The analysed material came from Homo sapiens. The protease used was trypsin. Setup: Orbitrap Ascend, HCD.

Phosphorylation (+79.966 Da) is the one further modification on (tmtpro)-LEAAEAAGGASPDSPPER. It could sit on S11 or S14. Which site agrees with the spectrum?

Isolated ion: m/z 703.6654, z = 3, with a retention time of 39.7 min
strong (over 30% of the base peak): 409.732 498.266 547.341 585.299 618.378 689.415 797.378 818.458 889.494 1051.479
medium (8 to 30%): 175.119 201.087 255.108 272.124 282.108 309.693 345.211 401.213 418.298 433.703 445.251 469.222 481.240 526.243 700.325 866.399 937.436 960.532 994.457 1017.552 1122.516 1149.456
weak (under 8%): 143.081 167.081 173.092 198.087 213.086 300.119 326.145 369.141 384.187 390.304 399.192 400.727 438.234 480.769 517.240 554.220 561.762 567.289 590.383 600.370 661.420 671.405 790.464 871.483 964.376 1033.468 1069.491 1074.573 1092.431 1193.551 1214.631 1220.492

S11 bears the modification, and the peptide is (tmtpro)-LEAAEAAGGAS(ph)PDSPPER. Ion evidence (y5 at 585.299, y6 at 700.325 and y7 at 797.378) fits S11, not S14.

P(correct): 99%
What each peak is: 175.119 [y1 +R]; 401.213 [y3 +PE]; 498.266 [y4 +P]; 585.299 [y5 +S]; 700.325 [y6 +D]; 797.378 [y7 +P]; 399.192 [y7++]; 964.376 [y8 +S(ph)]; 1092.431 [y10 +GA]; 1149.456 [y11 +G]; 1220.492 [y12 +A]; 418.298 [b1 +(tmtpro)-L]; 547.341 [b2 +E]; 618.378 [b3 +A]; 689.415 [b4 +A]; 818.458 [b5 +E]; 889.494 [b6 +A]; 960.532 [b7 +A]; 1017.552 [b8 +G]; 1074.573 [b9 +G]; 384.187 [y3-NH3]; 481.240 [y4-NH3]; 567.289 [y5-H2O]; 866.399 [y8-H3PO4]; 433.703 [y8-H3PO4++]; 937.436 [y9-H3PO4]; 469.222 [y9-H3PO4++]; 994.457 [y10-H3PO4]; 1051.479 [y11-H3PO4]; 526.243 [y11-H3PO4++]; 1122.516 [y12-H3PO4]; 561.762 [y12-H3PO4++]; 1193.551 [y13-H3PO4]; 600.370 [b3-H2O]; 671.405 [b4-H2O]; 871.483 [b6-H2O]; 1214.631 [b11-H3PO4]; 390.304 [a1]; 590.383 [a3]; 661.420 [a4]; 790.464 [a5]; 143.081 [internal AA]; 173.092 [internal EA-CO]; 201.087 [internal EA]; 213.086 [internal PD]; 272.124 [internal EAA]; 282.108 [internal PDS-H2O]; 300.119 [internal PDS]